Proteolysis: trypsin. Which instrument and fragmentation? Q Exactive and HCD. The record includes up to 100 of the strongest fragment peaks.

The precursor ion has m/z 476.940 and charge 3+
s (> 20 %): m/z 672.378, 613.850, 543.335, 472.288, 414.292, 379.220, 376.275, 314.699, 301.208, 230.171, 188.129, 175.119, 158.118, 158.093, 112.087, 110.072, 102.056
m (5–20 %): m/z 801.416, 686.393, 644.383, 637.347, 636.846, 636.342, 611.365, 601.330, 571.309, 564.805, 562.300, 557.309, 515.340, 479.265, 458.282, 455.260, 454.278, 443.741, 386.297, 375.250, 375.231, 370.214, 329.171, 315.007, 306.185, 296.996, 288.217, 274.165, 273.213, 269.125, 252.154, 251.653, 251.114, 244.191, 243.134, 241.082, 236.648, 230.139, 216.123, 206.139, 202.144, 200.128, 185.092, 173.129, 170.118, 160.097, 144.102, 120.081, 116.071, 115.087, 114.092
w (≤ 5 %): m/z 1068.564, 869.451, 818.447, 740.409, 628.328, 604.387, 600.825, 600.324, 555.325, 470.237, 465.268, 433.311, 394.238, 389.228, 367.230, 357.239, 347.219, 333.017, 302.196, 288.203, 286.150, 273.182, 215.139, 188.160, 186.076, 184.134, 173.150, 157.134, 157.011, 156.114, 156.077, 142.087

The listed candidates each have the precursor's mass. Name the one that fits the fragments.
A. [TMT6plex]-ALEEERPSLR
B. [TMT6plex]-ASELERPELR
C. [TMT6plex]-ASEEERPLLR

A = [TMT6plex]-ALEEERPSLR.

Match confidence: 99%
Assignments: 102.056 is imm. E | 112.087 is imm. R-NH3 | 158.093 is y1-NH3 | 175.119 is y1 | 185.092 is PS internal | 215.139 is LE-CO internal | 230.171 is tag ion | 236.648 is y4 2+ | 243.134 is LE internal | 273.213 is a1 | 286.150 is ER internal | 288.203 is y2 | 301.208 is b1 | 306.185 is y5-NH3 2+ | 314.699 is y5 2+ | 370.214 is y6-H2O 2+ | 379.220 is y6 2+ | 386.297 is a2 | 414.292 is b2 | 443.741 is y7 2+ | 454.278 is y4-H2O | 455.260 is y4-NH3 | 470.237 is ERPS internal | 472.288 is y4 | 479.265 is b6 2+ | 515.340 is a3 | 543.335 is b3 | 562.300 is b8-H2O 2+ | 564.805 is y9 2+ | 571.309 is b8 2+ | 611.365 is y5-NH3 | 644.383 is a4 | 672.378 is b4 | 740.409 is y6-NH3 | 801.416 is b5 | 869.451 is y7-NH3